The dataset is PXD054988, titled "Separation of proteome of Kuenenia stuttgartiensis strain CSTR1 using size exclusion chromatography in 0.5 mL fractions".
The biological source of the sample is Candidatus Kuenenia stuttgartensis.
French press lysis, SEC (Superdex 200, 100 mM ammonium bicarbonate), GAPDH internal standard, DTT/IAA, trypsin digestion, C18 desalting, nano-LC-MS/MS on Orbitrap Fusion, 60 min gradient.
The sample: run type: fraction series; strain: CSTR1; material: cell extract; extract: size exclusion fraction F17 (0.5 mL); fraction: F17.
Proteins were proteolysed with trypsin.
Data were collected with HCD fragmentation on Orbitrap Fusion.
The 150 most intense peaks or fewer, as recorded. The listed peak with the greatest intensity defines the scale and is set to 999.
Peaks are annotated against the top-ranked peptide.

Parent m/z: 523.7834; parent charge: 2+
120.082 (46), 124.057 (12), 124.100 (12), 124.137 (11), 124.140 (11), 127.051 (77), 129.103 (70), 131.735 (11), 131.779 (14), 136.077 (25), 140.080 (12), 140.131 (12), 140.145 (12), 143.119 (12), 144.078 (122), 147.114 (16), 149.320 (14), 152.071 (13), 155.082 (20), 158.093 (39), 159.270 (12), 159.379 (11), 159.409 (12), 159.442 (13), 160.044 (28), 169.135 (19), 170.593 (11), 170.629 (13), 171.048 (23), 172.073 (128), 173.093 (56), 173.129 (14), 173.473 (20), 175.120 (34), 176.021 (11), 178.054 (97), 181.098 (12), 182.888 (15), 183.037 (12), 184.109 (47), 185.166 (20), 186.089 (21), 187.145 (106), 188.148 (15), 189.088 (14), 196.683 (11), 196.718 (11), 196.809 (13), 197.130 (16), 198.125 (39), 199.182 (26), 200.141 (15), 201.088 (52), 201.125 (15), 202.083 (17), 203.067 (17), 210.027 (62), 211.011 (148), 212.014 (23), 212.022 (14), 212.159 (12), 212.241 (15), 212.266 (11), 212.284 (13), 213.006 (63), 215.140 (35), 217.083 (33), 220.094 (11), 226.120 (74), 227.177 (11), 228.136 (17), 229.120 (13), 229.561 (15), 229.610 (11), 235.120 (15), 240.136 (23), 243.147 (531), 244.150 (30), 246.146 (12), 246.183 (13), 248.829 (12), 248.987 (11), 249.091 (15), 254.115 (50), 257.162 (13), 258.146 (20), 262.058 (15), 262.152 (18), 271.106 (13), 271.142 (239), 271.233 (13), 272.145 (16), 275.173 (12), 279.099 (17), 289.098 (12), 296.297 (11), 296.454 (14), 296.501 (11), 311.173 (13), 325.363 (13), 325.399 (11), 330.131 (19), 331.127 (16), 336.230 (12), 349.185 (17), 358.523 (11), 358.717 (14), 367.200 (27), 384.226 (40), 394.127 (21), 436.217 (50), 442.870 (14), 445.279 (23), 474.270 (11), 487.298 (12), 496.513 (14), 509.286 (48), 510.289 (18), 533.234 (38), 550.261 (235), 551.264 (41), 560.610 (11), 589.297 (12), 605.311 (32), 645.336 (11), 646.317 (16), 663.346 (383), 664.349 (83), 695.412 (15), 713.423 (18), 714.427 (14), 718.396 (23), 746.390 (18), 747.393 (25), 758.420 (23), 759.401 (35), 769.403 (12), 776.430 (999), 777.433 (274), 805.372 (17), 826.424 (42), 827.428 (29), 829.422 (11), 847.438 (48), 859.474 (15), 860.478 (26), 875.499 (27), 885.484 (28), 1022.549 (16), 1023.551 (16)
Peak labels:
- y1, 175.120
- y2, 262.152
- y3, 349.185
- y4, 436.217
- y5, 550.261
- y6, 663.346
- y7, 776.430
- y8, 875.499
- b1, 172.073
- b2, 271.142
- b3, 384.226
- y1-NH3, 158.093
- y5-NH3, 533.234
- y6-H2O, 645.336
- y6-NH3, 646.317
- y7-H2O, 758.420
- y7-NH3, 759.401
- b2-NH3, 254.115
- b3-NH3, 367.200
- a1, 144.078
- a2, 243.147
- internal-LI-CO, 199.182
- internal-IN-CO, 200.141
- internal-NS, 202.083
- internal-LI, 227.177
- internal-IN, 228.136
- a2 M+1, 244.150
- b2 M+1, 272.145
- y5 M+1, 551.264
- y6 M+1, 664.349
- y7 M+1, 777.433
Possible identities:
1. [Carbamidomethyl]-NVLINSSSR (fairly confident)
Mods: carbamidomethylation on the N-terminus
Molecular formula: C42H75N15O16
Theoretical neutral mass: 1045.5516 Da
Precursor error: +0.6 ppm
Share of listed intensity explained: 57%
Bonds covered: 8 of 8
Protein match: 3-oxoacyl-(Acyl-carrier-protein) synthase, KASII (KsCSTR_20960, A0A6G7GPN6)
Residues: 391-399
Measured neutral mass: 1045.552 Da